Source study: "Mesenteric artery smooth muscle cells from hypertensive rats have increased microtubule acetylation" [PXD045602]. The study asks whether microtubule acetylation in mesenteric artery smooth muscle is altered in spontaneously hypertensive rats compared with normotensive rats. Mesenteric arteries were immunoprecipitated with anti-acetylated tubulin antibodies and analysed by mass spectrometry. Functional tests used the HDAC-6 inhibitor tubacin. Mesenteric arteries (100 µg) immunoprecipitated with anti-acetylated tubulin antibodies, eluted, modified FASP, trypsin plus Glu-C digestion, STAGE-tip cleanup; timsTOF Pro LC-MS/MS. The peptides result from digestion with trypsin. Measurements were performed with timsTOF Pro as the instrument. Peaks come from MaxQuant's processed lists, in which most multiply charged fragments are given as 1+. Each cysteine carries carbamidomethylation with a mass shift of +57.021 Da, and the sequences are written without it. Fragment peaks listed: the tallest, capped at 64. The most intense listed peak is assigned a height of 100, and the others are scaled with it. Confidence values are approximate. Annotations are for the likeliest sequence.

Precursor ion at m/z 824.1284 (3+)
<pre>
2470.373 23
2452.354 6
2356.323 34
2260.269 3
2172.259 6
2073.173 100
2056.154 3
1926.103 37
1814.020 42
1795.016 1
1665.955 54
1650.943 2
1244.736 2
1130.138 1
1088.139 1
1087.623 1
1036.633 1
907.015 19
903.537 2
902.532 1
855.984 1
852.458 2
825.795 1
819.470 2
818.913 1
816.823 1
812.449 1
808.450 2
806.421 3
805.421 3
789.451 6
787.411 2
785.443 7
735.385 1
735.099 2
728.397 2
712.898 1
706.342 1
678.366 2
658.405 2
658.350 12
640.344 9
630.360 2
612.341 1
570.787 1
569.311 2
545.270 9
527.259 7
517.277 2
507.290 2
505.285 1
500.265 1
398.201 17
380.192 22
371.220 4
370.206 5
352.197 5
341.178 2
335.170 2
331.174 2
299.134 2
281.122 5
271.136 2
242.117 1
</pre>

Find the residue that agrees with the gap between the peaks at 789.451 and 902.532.
The spacing comes out at 113.081. That corresponds to leucine or isoleucine (L/I), residue mass 113.084.

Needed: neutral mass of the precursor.
It comes to 2469.363 Da, via (m/z − 1.00728) × 3.

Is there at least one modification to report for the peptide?
No modifications to list.

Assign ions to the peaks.
y6 at 658.405; y7 +M at 789.451; y8 +L at 902.532; y15 at 1665.955; y16(2+) +F at 907.015; y17 +I at 1926.103; y18 +F at 2073.173; y19 +V at 2172.259; y20(2+) +S at 1130.138; y21 +P at 2356.323; b4 at 299.134; b5 +V at 398.201; b6 +F at 545.270; b7 +I at 658.350; b8 +F at 805.421; b14(2+) at 735.385; y16-18 at 1795.016; y18-17 at 2056.154; b4-18 at 281.122; b5-18 at 380.192; b6-18 at 527.259; b7-18 at 640.344; b8-18 at 787.411; a5 at 370.206; a6 at 517.277; a7 at 630.360; prec at 2470.373; internal GPSV at 341.178

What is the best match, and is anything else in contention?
{"GGPSVFIFPPNIKDVLMISLTPK": "99%"}

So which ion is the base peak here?
The peak at m/z 2073.173 belongs to y18, i.e. the last 18 residues (FIFPPNIKDVLMISLTPK), charge 1+.

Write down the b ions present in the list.
b4, b5, b6, b7, b8 and b14.